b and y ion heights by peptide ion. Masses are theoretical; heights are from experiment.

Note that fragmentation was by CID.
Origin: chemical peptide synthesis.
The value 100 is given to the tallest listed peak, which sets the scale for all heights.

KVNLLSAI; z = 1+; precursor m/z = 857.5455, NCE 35
290.171 1 y3
342.214 2 b3
403.255 1 y4
455.298 8 b4
516.339 1 y5
568.382 51 b5
630.382 2 y6
655.414 27 b6
726.451 100 b7
729.451 2 y7

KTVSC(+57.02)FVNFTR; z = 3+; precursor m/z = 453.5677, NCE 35
165.113 1 b3 2+
175.119 3 y1
212.121 1 y3 2+
230.150 1 b2
269.143 14 y4 2+
276.167 10 y2
288.644 2 b5 2+
318.677 10 y5 2+
329.218 4 b3
362.178 16 b6 2+
392.211 5 y6 2+
411.713 75 b7 2+
416.250 4 b4
423.235 21 y3
468.734 11 b8 2+
472.226 2 y7 2+
515.742 4 y8 2+
537.278 100 y4
542.268 9 b9 2+
565.277 1 y9 2+
576.281 12 b5
592.792 2 b10 2+
615.800 3 y10 2+
636.346 14 y5
723.349 31 b6
783.415 2 y6
822.418 8 b7
936.461 1 b8
1129.546 1 y9

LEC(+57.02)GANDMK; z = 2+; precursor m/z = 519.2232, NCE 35
147.113 1 y1
243.134 32 b2
254.115 1 y4 2+
278.153 17 y2
318.145 1 y6 2+
393.180 6 y3
398.160 33 y7 2+
403.165 18 b3
460.186 3 b4
462.681 10 y8 2+
507.223 22 y4
531.223 7 b5
578.260 6 y5
635.282 30 y6
645.266 4 b6
760.293 20 b7
795.312 100 y7
891.333 5 b8
924.355 4 y8

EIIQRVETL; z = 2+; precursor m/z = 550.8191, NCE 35
233.150 100 y2
243.134 23 b2
309.184 1 y5 2+
320.692 1 b5 2+
356.218 10 b3
362.192 22 y3
370.227 1 b6 2+
373.214 4 y6 2+
429.756 52 y7 2+
434.748 6 b7 2+
461.261 12 y4
484.277 8 b4
485.272 86 b8 2+
486.298 38 y8 2+
617.362 62 y5
640.378 15 b5
739.446 38 b6
745.420 58 y6
858.504 56 y7
868.489 98 b7
969.536 13 b8
971.588 1 y8

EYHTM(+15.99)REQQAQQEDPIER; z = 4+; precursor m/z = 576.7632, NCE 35
175.119 1 y1
209.126 1 y3 2+
257.653 27 y4 2+
266.114 1 b4 2+
293.113 1 b2
304.162 4 y2
315.166 7 y5 2+
321.804 1 b7 3+
379.688 2 y6 2+
407.177 2 b9 3+
417.246 4 y3
430.172 3 b3
430.856 3 b10 3+
443.717 7 y7 2+
473.542 12 b11 3+
482.203 2 b7 2+
507.746 2 y8 2+
514.298 46 y4
516.228 19 b12 3+
531.220 2 b4
543.265 4 y9 2+
546.232 6 b8 2+
559.242 100 b13 3+
591.944 15 y14 3+
597.585 39 b14 3+
607.294 1 y10 2+
610.262 7 b9 2+
629.325 35 y5
645.780 15 b10 2+
671.313 2 y16 3+
671.323 2 y11 2+
678.255 1 b5
709.810 26 b11 2+
710.645 12 b17 3+
735.845 4 y12 2+
758.368 12 y6
773.839 18 b12 2+
813.895 1 y13 2+
834.356 1 b6
838.360 7 b13 2+
886.427 6 y7
887.413 7 y14 2+
895.874 20 b14 2+
937.937 1 y15 2+
963.399 1 b7
1006.466 1 y16 2+
1014.485 1 y8
1085.522 1 y9
1087.998 1 y17 2+
1470.682 1 y12

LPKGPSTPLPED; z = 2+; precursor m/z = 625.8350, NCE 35
211.144 1 b2
263.087 1 y2
339.239 4 b3
341.200 1 b7 2+
360.140 72 y3
389.727 1 b8 2+
396.261 2 b4
446.269 1 b9 2+
473.224 1 y4
493.313 2 b5
494.795 3 b10 2+
520.767 1 y10 2+
559.316 23 b11 2+
569.293 24 y11 2+
570.277 17 y5
580.345 3 b6
671.325 3 y6
681.393 25 b7
758.357 1 y7
778.446 5 b8
855.409 5 y8
891.530 100 b9
912.431 10 y9
988.583 1 b10
1040.526 4 y10
1117.625 1 b11
1137.579 1 y11

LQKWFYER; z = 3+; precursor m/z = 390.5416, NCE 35
152.584 1 y2 2+
175.119 5 y1
234.116 4 y3 2+
242.150 12 b2
278.666 4 b4 2+
304.162 10 y2
307.650 4 y4 2+
352.200 7 b5 2+
370.245 1 b3
400.690 1 y5 2+
433.732 2 b6 2+
464.737 100 y6 2+
467.225 30 y3
498.253 2 b7 2+
528.767 34 y7 2+
556.324 2 b4
614.293 7 y4
703.393 1 b5
800.373 9 y5
866.456 1 b6

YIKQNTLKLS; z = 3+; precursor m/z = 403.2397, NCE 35
174.118 1 y3 2+
203.128 1 b3 2+
219.134 3 y2
230.660 1 y4 2+
267.158 1 b4 2+
277.155 26 b2
281.184 3 y5 2+
324.179 3 b5 2+
338.205 2 y6 2+
347.229 9 y3
374.703 17 b6 2+
405.250 1 b3
431.245 2 b7 2+
460.313 33 y4
466.282 100 y8 2+
522.824 38 y9 2+
533.308 5 b4
551.835 6 b9 2+
561.361 8 y5
647.351 2 b5
675.404 1 y6
748.399 1 b6
803.462 1 y7
861.483 1 b7
931.557 1 y8
989.578 1 b8

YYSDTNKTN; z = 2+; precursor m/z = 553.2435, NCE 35
234.108 5 y2
238.627 1 y4 2+
289.151 1 y5 2+
327.134 29 b2
362.203 3 y3
390.180 1 y7 2+
414.166 8 b3
436.693 1 b7 2+
471.712 2 y8 2+
476.246 6 y4
487.217 6 b8 2+
529.193 11 b4
577.294 11 y5
630.241 3 b5
692.321 12 y6
744.284 2 b6
779.353 100 y7
872.378 10 b7
942.416 4 y8
973.426 17 b8